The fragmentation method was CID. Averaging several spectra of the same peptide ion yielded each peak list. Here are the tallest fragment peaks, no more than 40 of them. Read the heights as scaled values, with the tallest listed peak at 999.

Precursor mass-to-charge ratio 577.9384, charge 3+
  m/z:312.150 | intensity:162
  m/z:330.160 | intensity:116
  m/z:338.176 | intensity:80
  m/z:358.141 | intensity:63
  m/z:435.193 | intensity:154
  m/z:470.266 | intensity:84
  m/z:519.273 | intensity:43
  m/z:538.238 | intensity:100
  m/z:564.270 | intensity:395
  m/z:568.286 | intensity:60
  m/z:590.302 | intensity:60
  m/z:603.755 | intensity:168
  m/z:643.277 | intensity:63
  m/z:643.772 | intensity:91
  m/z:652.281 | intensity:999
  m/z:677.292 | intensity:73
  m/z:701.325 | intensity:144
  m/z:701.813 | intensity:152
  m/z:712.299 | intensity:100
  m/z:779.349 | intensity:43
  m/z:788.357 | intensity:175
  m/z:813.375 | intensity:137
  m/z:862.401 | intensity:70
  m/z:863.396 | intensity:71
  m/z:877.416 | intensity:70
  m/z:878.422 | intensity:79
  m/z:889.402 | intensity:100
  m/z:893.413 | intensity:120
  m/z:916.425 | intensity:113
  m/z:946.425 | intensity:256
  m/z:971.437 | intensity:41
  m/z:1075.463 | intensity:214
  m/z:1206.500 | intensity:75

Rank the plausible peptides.
ETVVPMEGTSHPEYR [firm]

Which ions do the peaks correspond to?
312.15 b3-H2O; 330.16 b3; 338.18 y2; 358.14 int. PME; 538.24 y9^2; 564.27 y4; 603.76 y10^2; 643.28 y11-H2O^2; 643.77 y11-NH3^2; 652.28 y11^2; 701.33 y5; 701.81 y12^2; 788.36 y6; 889.40 y7; 946.43 y8; 1075.46 y9; 1206.50 y10